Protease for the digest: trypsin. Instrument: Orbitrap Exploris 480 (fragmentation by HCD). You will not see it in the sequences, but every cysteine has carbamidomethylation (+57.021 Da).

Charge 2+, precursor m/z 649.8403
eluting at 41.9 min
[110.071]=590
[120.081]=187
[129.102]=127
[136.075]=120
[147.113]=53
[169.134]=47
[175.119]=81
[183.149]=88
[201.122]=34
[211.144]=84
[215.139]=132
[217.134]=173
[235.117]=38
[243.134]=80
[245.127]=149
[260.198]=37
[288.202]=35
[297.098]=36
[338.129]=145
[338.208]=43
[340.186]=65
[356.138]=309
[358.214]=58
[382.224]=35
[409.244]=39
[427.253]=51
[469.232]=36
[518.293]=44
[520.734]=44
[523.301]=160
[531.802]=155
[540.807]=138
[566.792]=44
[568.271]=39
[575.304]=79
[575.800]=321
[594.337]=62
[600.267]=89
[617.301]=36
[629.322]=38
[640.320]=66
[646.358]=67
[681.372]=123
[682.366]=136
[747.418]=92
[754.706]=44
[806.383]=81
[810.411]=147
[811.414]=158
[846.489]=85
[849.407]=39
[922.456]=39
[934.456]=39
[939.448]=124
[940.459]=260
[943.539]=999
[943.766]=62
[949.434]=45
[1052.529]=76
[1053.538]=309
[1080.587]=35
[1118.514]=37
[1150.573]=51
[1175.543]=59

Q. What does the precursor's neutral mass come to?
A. Evaluating 2 × (m/z − 1.00728) gives 1297.666 Da.

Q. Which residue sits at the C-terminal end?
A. R, arginine.

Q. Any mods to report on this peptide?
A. Nope.

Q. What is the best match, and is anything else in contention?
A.
1) SMHPVTAMLVGR (prob. 0.99)

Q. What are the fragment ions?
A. Imm-H = 110.071 | y1 = 175.119 | b3-18 = 338.129 | b3 = 356.138 | y10-18(2+) = 531.802 | y10(2+) = 540.807 | y6 = 646.358 | y7 = 747.418 | y8 = 846.489 | y9 = 943.539 | y10 = 1080.587

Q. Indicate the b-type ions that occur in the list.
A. b3.